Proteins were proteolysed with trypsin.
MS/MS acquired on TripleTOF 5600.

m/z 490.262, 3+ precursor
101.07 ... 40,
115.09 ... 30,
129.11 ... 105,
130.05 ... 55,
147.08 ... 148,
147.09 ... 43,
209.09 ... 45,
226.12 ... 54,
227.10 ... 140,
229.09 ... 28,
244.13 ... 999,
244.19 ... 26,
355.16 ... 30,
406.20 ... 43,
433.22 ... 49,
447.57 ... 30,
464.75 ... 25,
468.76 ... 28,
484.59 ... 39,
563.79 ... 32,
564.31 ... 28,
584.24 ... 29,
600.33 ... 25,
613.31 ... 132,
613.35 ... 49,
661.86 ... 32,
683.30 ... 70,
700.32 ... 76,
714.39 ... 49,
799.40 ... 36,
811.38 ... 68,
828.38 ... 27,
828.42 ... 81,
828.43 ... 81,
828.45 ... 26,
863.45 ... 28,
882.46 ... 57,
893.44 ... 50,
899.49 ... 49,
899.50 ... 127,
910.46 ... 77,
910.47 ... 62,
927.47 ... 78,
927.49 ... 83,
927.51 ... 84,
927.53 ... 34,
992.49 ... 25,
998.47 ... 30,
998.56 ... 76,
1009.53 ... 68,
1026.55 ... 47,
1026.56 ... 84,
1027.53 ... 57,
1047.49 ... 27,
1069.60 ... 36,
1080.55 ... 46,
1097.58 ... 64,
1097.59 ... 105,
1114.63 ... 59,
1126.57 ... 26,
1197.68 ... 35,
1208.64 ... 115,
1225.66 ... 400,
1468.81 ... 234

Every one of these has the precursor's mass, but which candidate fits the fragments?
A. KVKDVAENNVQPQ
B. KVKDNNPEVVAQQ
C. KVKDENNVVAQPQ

The peptide is KVKDENNVVAQPQ (C).

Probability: 0.99
Fragment ions:
ion	m/z
Imm-Q	101.07
y1	147.08
y2-H2O	226.12
y2-NH3	227.10
int(NN)	229.09
y2	244.13
y3-NH3	355.16
b7-NH3++	406.20
y12+++	447.57
precursor-NH3+++	484.59
b5	600.33
b12++	661.86
b6	714.39
b7-NH3	811.38
b7	828.42
a8	899.49
b8-NH3	910.46
b8	927.49
y9	998.47
a9	998.56
b9-NH3	1009.53
b9	1026.56
a10	1069.60
b10-NH3	1080.55
b10	1097.59
b11-NH3	1208.64
b11	1225.66